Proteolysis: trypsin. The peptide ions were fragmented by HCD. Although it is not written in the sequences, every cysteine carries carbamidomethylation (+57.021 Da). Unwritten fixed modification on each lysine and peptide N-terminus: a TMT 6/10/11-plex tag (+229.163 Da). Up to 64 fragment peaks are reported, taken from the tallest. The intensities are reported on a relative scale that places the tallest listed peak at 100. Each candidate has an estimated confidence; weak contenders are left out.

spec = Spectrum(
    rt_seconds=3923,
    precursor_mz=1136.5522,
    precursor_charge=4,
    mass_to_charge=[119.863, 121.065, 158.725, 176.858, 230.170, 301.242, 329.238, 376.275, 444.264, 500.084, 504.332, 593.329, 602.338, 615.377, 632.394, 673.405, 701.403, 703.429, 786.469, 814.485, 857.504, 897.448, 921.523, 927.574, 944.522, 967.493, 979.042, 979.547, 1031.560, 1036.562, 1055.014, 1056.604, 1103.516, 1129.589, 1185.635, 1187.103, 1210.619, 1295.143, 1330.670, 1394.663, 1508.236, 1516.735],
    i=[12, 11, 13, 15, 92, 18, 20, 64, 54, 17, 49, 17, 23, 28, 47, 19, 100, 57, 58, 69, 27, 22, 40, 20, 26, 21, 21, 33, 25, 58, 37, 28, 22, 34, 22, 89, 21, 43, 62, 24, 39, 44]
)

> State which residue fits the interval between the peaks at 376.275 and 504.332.
Delta = 128.057; match: glutamine (Q) (residue mass 128.059).

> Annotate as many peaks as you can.
230.170 (tag ion) | 301.242 (a(1)) | 329.238 (b(1)) | 376.275 (y(1)) | 444.264 (b(2)) | 504.332 (y(2)) | 602.338 (b(4)) | 632.394 (y(3)) | 673.405 (a(5)) | 701.403 (b(5)) | 703.429 (y(4)) | 786.469 (y(5)-CH4SO) | 814.485 (b(6)) | 857.504 (y(6)-CH4SO) | 921.523 (b(13)²⁺) | 927.574 (b(7)) | 979.042 (b(14)²⁺) | 979.547 (b(14)²⁺ M+1) | 1031.560 (y(8)-CH4SO) | 1036.562 (b(15)²⁺) | 1056.604 (b(8)) | 1129.589 (b(17)²⁺) | 1185.635 (b(9)) | 1187.103 (b(18)²⁺) | 1295.143 (b(20)²⁺) | 1330.670 (y(11)-CH4SO) | 1394.663 (y(11)) | 1516.735 (y(13)-CH4SO)

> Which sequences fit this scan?
* VDTGVILEEGELKDDGEDSEM(+15.99)QVDAPSDSSAM(+15.99)AQQK, 99%

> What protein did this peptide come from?
Cleavage and polyadenylation specificity factor subunit 2 (Cpsf2, O35218, Mus musculus), residues 642 to 677.

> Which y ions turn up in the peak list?
y1, y2, y3, y4 and y11.

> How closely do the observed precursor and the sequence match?
Calc. m/z 1136.5503, error +1.7 ppm.